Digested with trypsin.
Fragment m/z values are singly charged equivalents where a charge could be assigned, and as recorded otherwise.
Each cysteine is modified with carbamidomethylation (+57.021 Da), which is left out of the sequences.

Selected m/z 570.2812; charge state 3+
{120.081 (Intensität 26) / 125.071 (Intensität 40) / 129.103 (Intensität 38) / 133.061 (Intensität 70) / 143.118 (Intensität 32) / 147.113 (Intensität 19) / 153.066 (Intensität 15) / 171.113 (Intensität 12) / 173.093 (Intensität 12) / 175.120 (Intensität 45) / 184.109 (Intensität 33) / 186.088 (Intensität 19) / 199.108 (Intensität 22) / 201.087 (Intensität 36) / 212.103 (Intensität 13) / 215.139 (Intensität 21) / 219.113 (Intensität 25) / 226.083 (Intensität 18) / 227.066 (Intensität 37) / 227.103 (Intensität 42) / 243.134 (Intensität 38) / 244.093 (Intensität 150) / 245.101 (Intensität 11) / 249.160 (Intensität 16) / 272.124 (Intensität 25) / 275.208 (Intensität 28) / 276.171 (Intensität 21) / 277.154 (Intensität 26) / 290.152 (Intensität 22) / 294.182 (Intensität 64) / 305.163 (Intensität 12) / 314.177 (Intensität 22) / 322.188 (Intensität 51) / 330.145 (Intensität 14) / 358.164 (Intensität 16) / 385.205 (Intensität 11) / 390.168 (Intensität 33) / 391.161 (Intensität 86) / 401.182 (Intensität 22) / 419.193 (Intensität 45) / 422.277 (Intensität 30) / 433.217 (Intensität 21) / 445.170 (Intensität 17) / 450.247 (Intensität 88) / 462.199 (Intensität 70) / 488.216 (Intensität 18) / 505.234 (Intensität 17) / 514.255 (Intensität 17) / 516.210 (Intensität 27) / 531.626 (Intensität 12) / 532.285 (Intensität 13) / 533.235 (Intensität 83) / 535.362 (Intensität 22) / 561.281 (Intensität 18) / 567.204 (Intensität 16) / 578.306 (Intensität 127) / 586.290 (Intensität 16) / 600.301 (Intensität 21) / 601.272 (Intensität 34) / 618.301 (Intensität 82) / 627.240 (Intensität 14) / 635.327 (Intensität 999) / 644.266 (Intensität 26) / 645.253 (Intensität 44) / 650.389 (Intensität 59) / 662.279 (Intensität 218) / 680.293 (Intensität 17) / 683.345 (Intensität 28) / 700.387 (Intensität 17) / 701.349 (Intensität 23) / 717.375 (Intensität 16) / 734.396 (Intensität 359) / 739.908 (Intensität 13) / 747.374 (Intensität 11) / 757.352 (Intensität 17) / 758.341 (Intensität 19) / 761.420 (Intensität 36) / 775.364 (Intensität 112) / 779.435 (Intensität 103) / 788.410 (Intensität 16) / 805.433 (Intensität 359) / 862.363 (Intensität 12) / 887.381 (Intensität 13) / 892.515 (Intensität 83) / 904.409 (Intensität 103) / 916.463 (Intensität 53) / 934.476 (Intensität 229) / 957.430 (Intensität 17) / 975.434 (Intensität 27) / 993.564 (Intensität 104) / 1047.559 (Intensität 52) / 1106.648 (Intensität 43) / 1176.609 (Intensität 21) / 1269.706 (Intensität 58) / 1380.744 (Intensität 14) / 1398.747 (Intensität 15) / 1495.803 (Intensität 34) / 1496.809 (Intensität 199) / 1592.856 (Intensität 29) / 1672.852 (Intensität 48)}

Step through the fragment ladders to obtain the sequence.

Charge 3+ and m/z 570.2812 put the neutral mass of the precursor at 1707.822 Da.

y ions in order from the C-terminus, measured from water plus a proton (19.018):
y1 175.120: +156.102 = R
y2 322.188: +147.068 = F
y3 450.247: +128.059 = Q
y4 578.306: +128.059 = Q
y5 635.327: +57.021 = G
y6 734.396: +99.069 = V
y7 805.433: +71.037 = A
y8 934.476: +129.043 = E
y9 1047.559: +113.083 = L/I
y10 1176.609: +129.050 = E
Beyond the last y ion, up to the whole peptide (MH+): 532.22 = a gap (residues unknown)

From a start of one proton (1.007), the b ions read from the N-terminal end:
b2 244.093: +243.086 = a gap, perhaps D + Q, or E + N, or G + W
b3 391.161: +147.068 = F
b4 462.199: +71.038 = A
b5 533.235: +71.036 = A
b6 662.279: +129.044 = E
b7 775.364: +113.085 = L/I
b8 904.409: +129.045 = E

Combined: [243.086]FAAELEAVGQQFR. These steps give only the mass of each gap. Any L could be I.

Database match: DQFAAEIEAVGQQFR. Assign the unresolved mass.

- DQ: calculated 243.086, observed 243.086
Total: 1707.822 Da calculated, 1707.822 Da from the precursor.

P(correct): 99%
Explained peaks:
imm(F) 120.081
internal AV-CO 143.118
internal AV 171.113
internal AE-CO 173.093
y1 175.120
internal GQ 186.088
internal AE 201.087
internal EI-CO 215.139
internal FA 219.113
b2-H2O 226.083
b2-NH3 227.066
internal EI 243.134
b2 244.093
internal AAE 272.124
internal FAA 290.152
y2-NH3 305.163
y2 322.188
b3 391.161
internal FAAE 419.193
y3-NH3 433.217
b4-NH3 445.170
y3 450.247
b4 462.199
b5-NH3 516.210
b5 533.235
y4-NH3 561.281
y4 578.306
y5-NH3 618.301
y5 635.327
b6-H2O 644.266
b6-NH3 645.253
b6 662.279
y6-NH3 717.375
y6 734.396
a7 747.374
b7-H2O 757.352
b7-NH3 758.341
b7 775.364
y7-NH3 788.410
y7 805.433
b8-NH3 887.381
b8 904.409
y8-H2O 916.463
y8 934.476
b9-H2O 957.430
y9 1047.559
y10 1176.609